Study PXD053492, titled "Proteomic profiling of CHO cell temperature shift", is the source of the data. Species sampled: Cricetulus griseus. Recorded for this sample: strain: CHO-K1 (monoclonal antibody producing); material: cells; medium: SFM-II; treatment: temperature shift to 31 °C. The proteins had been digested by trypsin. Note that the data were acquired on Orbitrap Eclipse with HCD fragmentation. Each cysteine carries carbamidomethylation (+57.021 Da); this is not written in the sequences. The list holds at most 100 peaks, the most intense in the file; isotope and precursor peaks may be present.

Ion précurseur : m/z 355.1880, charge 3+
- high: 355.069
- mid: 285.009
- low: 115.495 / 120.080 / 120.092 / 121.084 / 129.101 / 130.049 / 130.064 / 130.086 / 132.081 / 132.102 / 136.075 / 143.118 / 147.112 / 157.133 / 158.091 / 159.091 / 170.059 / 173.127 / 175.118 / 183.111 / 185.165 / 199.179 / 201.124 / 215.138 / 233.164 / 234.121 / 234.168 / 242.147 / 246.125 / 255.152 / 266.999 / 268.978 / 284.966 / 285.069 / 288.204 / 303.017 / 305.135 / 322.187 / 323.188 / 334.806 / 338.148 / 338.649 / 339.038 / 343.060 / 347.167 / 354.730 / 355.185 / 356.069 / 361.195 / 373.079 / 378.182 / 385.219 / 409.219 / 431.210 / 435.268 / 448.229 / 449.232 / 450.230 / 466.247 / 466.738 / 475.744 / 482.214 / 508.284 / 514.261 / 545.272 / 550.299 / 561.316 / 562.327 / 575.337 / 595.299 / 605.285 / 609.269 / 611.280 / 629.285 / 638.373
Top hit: LRDEDLFR
Confidence: 99%
Calculated mass: 1062.5458 Da | Error: -3.4 ppm | Intensity explained: 13% | Neutral mass: 1062.542 Da | Residues the ladder does not order: R2-D3
Labelled peaks: 120.080 imm F; 322.187 y(2); 175.118 y(1); 629.285 b(5); 435.268 y(3); 121.084 imm F isotope; 611.280 b(5)-H2O; 550.299 y(4); 475.744 y(7)++; 466.738 y(7)-H2O++; 385.219 b(3); 514.261 b(4); 158.091 y(1)-NH3; 323.188 y(2) isotope